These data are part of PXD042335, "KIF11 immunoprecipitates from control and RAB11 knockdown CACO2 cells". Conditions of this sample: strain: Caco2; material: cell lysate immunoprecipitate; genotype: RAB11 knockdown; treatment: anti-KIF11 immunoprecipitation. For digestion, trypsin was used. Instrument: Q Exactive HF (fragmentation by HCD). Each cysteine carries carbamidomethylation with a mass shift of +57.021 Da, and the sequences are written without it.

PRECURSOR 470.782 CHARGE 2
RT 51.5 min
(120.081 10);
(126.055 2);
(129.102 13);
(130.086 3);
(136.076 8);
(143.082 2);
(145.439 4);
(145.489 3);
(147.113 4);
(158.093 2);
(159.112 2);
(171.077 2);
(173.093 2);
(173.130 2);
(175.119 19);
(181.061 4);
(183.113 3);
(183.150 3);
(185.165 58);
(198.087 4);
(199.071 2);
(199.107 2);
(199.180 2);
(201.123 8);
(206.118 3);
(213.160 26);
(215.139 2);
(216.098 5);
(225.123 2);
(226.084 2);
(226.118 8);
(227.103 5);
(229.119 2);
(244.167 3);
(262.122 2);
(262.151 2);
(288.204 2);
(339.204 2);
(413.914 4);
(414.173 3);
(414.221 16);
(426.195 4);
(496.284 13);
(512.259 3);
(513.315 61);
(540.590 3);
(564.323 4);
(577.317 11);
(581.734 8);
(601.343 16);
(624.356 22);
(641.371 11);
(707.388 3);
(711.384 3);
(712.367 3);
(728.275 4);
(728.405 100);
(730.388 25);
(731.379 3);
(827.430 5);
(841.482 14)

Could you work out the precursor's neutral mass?
Neutral mass: 939.549 Da; formula: (m/z − 1.00728) × 2.

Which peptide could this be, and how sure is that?
VLSQPQLR (confidence 0.99)

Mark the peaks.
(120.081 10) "?";
(126.055 2) "?";
(129.102 13) "?";
(130.086 3) "?";
(136.076 8) "?";
(143.082 2) "?";
(145.439 4) "?";
(145.489 3) "?";
(147.113 4) "?";
(158.093 2) "y1-NH3";
(159.112 2) "?";
(171.077 2) "?";
(173.093 2) "?";
(173.130 2) "internal-LS-CO";
(175.119 19) "y1";
(181.061 4) "?";
(183.113 3) "internal-LS-H2O";
(183.150 3) "?";
(185.165 58) "a2";
(198.087 4) "internal-SQ-H2O";
(199.071 2) "?";
(199.107 2) "?";
(199.180 2) "?";
(201.123 8) "internal-LS";
(206.118 3) "?";
(213.160 26) "b2";
(215.139 2) "?";
(216.098 5) "internal-SQ";
(225.123 2) "?";
(226.084 2) "?";
(226.118 8) "internal-QP";
(227.103 5) "?";
(229.119 2) "?";
(244.167 3) "?";
(262.122 2) "?";
(262.151 2) "?";
(288.204 2) "y2";
(339.204 2) "internal-PQL";
(413.914 4) "?";
(414.173 3) "?";
(414.221 16) "?";
(426.195 4) "?";
(496.284 13) "y4-NH3";
(512.259 3) "?";
(513.315 61) "y4";
(540.590 3) "?";
(564.323 4) "?";
(577.317 11) "?";
(581.734 8) "?";
(601.343 16) "?";
(624.356 22) "?";
(641.371 11) "y5";
(707.388 3) "?";
(711.384 3) "y6-NH3";
(712.367 3) "?";
(728.275 4) "?";
(728.405 100) "y6";
(730.388 25) "?";
(731.379 3) "?";
(827.430 5) "?";
(841.482 14) "y7"